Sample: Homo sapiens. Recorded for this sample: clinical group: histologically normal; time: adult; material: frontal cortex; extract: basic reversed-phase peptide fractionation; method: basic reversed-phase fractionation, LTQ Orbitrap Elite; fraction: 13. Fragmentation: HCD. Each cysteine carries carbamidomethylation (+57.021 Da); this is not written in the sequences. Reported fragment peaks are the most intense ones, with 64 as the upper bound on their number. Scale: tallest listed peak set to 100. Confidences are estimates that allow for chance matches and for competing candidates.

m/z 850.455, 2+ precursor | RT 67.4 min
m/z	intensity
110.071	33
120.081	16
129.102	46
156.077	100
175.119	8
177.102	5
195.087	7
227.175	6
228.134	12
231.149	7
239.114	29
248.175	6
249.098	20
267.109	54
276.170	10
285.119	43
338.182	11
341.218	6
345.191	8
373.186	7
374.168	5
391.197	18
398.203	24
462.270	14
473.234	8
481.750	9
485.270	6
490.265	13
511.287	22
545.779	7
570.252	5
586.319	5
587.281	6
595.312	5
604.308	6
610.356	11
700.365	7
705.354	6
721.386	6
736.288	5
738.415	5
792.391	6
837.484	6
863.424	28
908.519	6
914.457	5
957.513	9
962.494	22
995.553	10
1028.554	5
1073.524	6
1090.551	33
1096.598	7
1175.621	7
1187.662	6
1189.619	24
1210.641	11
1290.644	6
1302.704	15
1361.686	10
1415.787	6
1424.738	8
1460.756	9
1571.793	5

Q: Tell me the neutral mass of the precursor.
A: That works out to 1698.895 Da: (m/z − 1.00728) × 2.

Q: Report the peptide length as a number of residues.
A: 15 residues in total.

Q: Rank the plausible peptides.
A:
1. KFDVNTSAVQVLIEH	0.99

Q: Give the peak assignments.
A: y1 = 156.077 | y2-18 = 267.109 | y2 = 285.119 | b10 = 1090.551 | imm(H) = 110.071 | b8 = 863.424 | b11 = 1189.619 | y3 = 398.203 | y4 = 511.287 | b9 = 962.494 | b3 = 391.197 | imm(F) = 120.081 | b12 = 1302.704 | a4 = 462.270 | b4 = 490.265 | int VQ = 228.134 | y11 = 1210.641 | y5 = 610.356 | b2 = 276.170 | y9 = 995.553 | b9^2 = 481.750 | b4-17 = 473.234 | y13 = 1424.738 | b3-18 = 373.186 | y10 = 1096.598 | b10^2 = 545.779 | y8 = 908.519 | b13 = 1415.787 | y6-17 = 721.386 | b5 = 604.308 | int LI = 227.175 | a2 = 248.175 | b7 = 792.391 | b10-17 = 1073.524 | y7 = 837.484 | int QVL = 341.218 | b5-17 = 587.281 | b6 = 705.354 | b3-17 = 374.168 | y6 = 738.415 | b11^2 = 595.312 | y14 = 1571.793

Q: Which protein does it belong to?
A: Clathrin heavy chain 1 (CLTC, Q00610), residues 1074 to 1088.

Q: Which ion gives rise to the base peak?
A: The m/z 156.077 peak is y1, meaning the last residue (H), charge 1+.

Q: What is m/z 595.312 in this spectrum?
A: The peak at m/z 595.312 is the ion b11^2, which here means the first 11 residues (KFDVNTSAVQV), charge 2+.

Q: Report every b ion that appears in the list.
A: b2, b3, b4, b5, b6, b7, b8, b9, b10, b11, b12 and b13.